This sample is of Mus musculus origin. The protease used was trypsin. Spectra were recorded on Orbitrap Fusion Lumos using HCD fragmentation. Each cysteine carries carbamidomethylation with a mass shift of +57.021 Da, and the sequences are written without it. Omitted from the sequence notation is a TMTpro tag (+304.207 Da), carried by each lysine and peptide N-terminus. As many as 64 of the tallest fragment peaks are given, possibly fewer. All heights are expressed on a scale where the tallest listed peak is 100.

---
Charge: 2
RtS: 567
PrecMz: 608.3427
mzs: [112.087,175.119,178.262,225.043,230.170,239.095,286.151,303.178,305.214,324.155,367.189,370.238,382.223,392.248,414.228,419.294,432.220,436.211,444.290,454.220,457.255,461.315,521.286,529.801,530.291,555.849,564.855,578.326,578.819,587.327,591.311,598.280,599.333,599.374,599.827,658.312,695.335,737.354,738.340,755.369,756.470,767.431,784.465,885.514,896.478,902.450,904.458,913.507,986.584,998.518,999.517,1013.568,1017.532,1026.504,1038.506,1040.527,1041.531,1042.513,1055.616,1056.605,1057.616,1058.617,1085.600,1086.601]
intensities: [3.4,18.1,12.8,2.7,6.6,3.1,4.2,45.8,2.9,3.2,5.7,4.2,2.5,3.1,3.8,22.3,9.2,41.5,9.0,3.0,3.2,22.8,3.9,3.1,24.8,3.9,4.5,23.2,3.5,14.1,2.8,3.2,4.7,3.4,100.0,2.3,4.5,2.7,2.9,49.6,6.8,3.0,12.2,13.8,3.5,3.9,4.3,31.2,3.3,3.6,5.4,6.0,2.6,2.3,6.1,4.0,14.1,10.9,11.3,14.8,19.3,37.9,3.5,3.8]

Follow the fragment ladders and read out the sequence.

Neutral precursor mass: 1214.671 Da, from m/z 608.3427 at charge 2+.

From the C-terminus, the y series, with water plus one proton (19.018) as its origin:
y1 175.119: +156.101 = R
y2 303.178: +128.059 = Q
y3 432.220: +129.042 = E
y5 658.312: +226.092 = a gap that could be E + P
y6 755.369: +97.057 = P
Remainder from the last y ion to MH+: 460.31 = R with the terminal +304.21

Beginning at a proton (1.007), read the b ions from the N-terminus:
b1 461.315: +460.308 = R with the terminal +304.21
b(n) 784.465: +323.150 = a gap that could be H + W
b(n) 913.507: +129.042 = E
Spacing between the final b ion and MH+ minus water: 284.16 = a gap that could be Q + R

These steps get as far as RP[gap 226.092]EQR, leaving the gaps open.

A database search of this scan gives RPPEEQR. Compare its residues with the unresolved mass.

- PE: calculated 226.095, observed 226.092
Calculated mass 1214.669 Da; observed 1214.671 Da.

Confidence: good, 95%
Fragment ions: 175.12 (y1), 303.18 (y2), 432.22 (y3), 658.31 (y5), 755.37 (y6), 461.32 (b1), 784.47 (b4), 913.51 (b5), 457.26 (b5^2), 521.29 (b6^2), 286.15 (y2-NH3), 737.35 (y6-H2O), 738.34 (y6-NH3), 767.43 (b4-NH3), 896.48 (b5-NH3), 756.47 (a4), 885.51 (a5), 599.33 (precursor-H2O^2), 599.83 (precursor-NH3^2), 324.16 (int(PPE)), 112.09 (imm R-NH3), 305.21 (whole tag)